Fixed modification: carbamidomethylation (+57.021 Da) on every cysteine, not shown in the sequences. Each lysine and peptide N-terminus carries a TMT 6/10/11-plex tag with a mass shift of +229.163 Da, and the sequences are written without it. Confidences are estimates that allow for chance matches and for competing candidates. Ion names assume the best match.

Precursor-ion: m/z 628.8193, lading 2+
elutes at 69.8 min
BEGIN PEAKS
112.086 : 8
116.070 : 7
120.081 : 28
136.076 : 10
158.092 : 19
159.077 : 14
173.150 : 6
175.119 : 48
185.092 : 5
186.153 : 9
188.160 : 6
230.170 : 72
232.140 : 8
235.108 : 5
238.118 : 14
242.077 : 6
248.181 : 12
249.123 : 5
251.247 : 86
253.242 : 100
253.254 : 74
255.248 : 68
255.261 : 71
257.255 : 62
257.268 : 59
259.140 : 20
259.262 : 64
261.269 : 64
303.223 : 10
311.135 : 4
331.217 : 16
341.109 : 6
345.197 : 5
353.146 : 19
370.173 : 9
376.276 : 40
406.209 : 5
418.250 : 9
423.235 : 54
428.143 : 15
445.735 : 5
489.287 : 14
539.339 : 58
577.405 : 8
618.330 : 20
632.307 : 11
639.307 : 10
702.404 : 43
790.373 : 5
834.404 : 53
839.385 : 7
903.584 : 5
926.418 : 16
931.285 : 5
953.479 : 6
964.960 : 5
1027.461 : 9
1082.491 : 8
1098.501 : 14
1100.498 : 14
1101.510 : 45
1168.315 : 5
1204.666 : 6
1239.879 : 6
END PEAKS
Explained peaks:
  112.086 imm(R-NH3)
  120.081 imm(F)
  158.092 y1-NH3
  175.119 y1
  230.170 whole tag
  259.140 y2-NH3
  303.223 a1
  331.217 b1
  406.209 y3-NH3
  418.250 b2
  423.235 y3
  489.287 b3
  618.330 b4
  639.307 y5
  834.404 b6
  839.385 y7
  926.418 y8
First choice: TSAETDFTR - firm, 99%
Modified residues: only the fixed ones
Elemental formula: C50[13C]4H86N13[15N]O20
Calculated monoisotopic mass: 1255.6247 Da
Matched intensity: 27%
Cleavages seen: 6 of 8
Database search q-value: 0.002
From protein: VWFD domain-containing protein (MGAL_10B092382A, A0A8B6HNF8)
Position in protein: 1152-1160
Protein's organism: Mytilus galloprovincialis
Observed mass: 1255.624 Da
Specificity: one end was not made by the enzyme
Order not fixed by the main ion series: T5-D6, F7-T8

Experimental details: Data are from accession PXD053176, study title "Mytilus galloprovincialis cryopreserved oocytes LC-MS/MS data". Organism: Mytilus galloprovincialis. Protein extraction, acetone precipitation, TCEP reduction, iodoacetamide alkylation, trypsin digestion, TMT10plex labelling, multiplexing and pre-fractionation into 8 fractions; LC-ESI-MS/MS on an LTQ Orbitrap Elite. Experimental condition: material: oocytes; multiplexed conditions: seawater control, DMSO 1.5 M, ethylene glycol 1.5 M, each cryoprotectant with flash freezing or monitored slow freezing; fraction: 2. Enzymatic digestion was performed using trypsin. Instrument used: LTQ Orbitrap Elite.